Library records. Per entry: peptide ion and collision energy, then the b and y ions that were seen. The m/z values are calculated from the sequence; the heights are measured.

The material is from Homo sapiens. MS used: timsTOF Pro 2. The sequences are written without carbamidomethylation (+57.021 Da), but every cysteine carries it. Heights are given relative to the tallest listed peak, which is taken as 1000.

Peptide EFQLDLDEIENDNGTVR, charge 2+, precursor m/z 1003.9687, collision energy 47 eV
```text
m/z 405.177 (I=581) "b3"
m/z 518.261 (I=256) "b4"
m/z 546.299 (I=769) "y5"
m/z 633.288 (I=453) "b5"
m/z 775.369 (I=393) "y7"
m/z 861.399 (I=692) "b7"
m/z 904.412 (I=1000) "y8"
m/z 1017.496 (I=573) "y9"
m/z 1146.539 (I=727) "y10"
m/z 1261.566 (I=453) "y11"
```

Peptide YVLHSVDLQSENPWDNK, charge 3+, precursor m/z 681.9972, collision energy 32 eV
```text
m/z 330.161 (I=1000) "y5++"
m/z 376.183 (I=440) "y3"
m/z 407.708 (I=582) "b7++"
m/z 464.250 (I=712) "b8++"
m/z 659.315 (I=554) "y5"
m/z 699.382 (I=147) "b6"
m/z 766.355 (I=663) "y13++"
m/z 773.358 (I=473) "y6"
m/z 814.409 (I=495) "b7"
m/z 902.400 (I=522) "y7"
m/z 927.493 (I=353) "b8"
m/z 989.432 (I=359) "y8"
m/z 1055.552 (I=342) "b9"
m/z 1271.627 (I=429) "b11"
```

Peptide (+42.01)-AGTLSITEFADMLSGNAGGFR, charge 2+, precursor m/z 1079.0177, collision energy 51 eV
```text
m/z 379.209 (I=629) "y3"
m/z 436.230 (I=335) "y4"
m/z 585.324 (I=490) "b6"
m/z 621.310 (I=361) "y6"
m/z 678.332 (I=309) "y7"
m/z 765.364 (I=320) "y8"
m/z 815.415 (I=242) "b8"
m/z 878.448 (I=304) "y9"
m/z 1009.488 (I=371) "y10"
m/z 1124.515 (I=294) "y11"
m/z 1148.547 (I=119) "b11"
m/z 1195.552 (I=1000) "y12"
m/z 1279.588 (I=186) "b12"
m/z 1342.621 (I=206) "y13"
m/z 1572.711 (I=150) "y15"
```

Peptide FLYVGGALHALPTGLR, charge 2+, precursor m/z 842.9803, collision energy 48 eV
```text
m/z 261.160 (I=1000) "b2"
m/z 345.224 (I=415) "y3"
m/z 523.292 (I=502) "b4"
m/z 543.325 (I=549) "y5"
m/z 656.409 (I=611) "y6"
m/z 708.372 (I=280) "b7"
m/z 727.446 (I=420) "y7"
m/z 864.505 (I=326) "y8"
m/z 977.589 (I=730) "y9"
m/z 1048.626 (I=435) "y10"
m/z 1105.648 (I=399) "y11"
m/z 1142.636 (I=456) "b11"
m/z 1162.669 (I=404) "y12"
m/z 1261.738 (I=264) "y13"
m/z 1424.801 (I=363) "y14"
```

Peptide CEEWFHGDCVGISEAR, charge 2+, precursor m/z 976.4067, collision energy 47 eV
```text
m/z 419.123 (I=941) "b3"
m/z 462.231 (I=597) "y4"
m/z 575.315 (I=571) "y5"
m/z 632.336 (I=448) "y6"
m/z 731.405 (I=286) "y7"
m/z 752.271 (I=409) "b5"
m/z 889.330 (I=565) "b6"
m/z 891.435 (I=1000) "y8"
m/z 1063.484 (I=156) "y10"
m/z 1200.543 (I=325) "y11"
m/z 1320.477 (I=266) "b10"
```

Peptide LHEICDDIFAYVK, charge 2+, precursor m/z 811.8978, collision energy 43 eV
```text
m/z 251.150 (I=304) "b2"
m/z 380.193 (I=770) "b3"
m/z 409.245 (I=615) "y3"
m/z 480.282 (I=565) "y4"
m/z 493.277 (I=646) "b4"
m/z 627.350 (I=416) "y5"
m/z 653.308 (I=1000) "b5"
m/z 740.434 (I=553) "y6"
m/z 768.334 (I=168) "b6"
m/z 855.461 (I=559) "y7"
m/z 883.361 (I=627) "b7"
m/z 970.488 (I=460) "y8"
m/z 996.445 (I=217) "b8"
m/z 1130.519 (I=311) "y9"
m/z 1214.551 (I=428) "b10"
m/z 1243.603 (I=391) "y10"
m/z 1372.645 (I=230) "y11"
```

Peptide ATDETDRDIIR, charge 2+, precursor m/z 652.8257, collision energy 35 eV
```text
m/z 288.119 (I=661) "b3"
m/z 401.287 (I=862) "y3"
m/z 417.162 (I=362) "b4"
m/z 516.314 (I=264) "y4"
m/z 518.209 (I=592) "b5"
m/z 672.415 (I=339) "y5"
m/z 789.337 (I=598) "b7"
m/z 904.364 (I=1000) "b8"
m/z 1017.448 (I=661) "b9"
m/z 1130.532 (I=512) "b10"
```

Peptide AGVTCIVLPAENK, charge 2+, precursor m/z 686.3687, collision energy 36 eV
```text
m/z 329.182 (I=605) "b4"
m/z 390.198 (I=687) "y3"
m/z 461.235 (I=616) "y4"
m/z 558.288 (I=1000) "y5"
m/z 671.372 (I=584) "y6"
m/z 701.365 (I=692) "b7"
m/z 770.441 (I=535) "y7"
m/z 883.525 (I=427) "y8"
m/z 1225.625 (I=411) "b12"
```

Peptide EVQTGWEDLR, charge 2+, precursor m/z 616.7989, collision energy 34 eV
```text
m/z 288.203 (I=268) "y2"
m/z 357.177 (I=298) "b3"
m/z 403.230 (I=343) "y3"
m/z 458.225 (I=157) "b4"
m/z 515.246 (I=108) "b5"
m/z 532.273 (I=331) "y4"
m/z 701.325 (I=304) "b6"
m/z 718.352 (I=33) "y5"
m/z 775.373 (I=1000) "y6"
m/z 876.421 (I=886) "y7"
m/z 1004.480 (I=452) "y8"
m/z 1103.548 (I=199) "y9"
```

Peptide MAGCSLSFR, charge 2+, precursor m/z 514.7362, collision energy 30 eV
```text
m/z 409.219 (I=646) "y3"
m/z 522.303 (I=619) "y4"
m/z 609.336 (I=450) "y5"
m/z 769.366 (I=725) "y6"
m/z 826.388 (I=1000) "y7"
m/z 897.425 (I=720) "y8"
```

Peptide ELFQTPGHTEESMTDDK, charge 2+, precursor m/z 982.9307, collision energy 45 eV
```text
m/z 262.140 (I=710) "y2"
m/z 390.202 (I=817) "b3"
m/z 478.214 (I=1000) "y4"
m/z 619.309 (I=870) "b5"
m/z 696.287 (I=527) "y6"
m/z 825.329 (I=321) "y7"
m/z 954.372 (I=626) "y8"
m/z 1055.420 (I=771) "y9"
m/z 1140.532 (I=420) "b10"
m/z 1346.553 (I=267) "y12"
m/z 1356.607 (I=885) "b12"
```

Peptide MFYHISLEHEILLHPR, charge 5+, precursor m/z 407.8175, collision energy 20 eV
```text
m/z 261.661 (I=945) "y4++"
m/z 272.172 (I=1000) "y2"
m/z 374.745 (I=455) "y6++"
m/z 409.231 (I=549) "y3"
m/z 507.796 (I=731) "y8++"
m/z 522.315 (I=870) "y4"
m/z 572.317 (I=976) "y9++"
m/z 635.399 (I=688) "y5"
m/z 672.375 (I=565) "y11++"
m/z 692.323 (I=364) "b5"
m/z 700.837 (I=99) "b11++"
m/z 728.917 (I=573) "y12++"
m/z 748.483 (I=719) "y6"
m/z 797.447 (I=565) "y13++"
m/z 877.525 (I=451) "y7"
```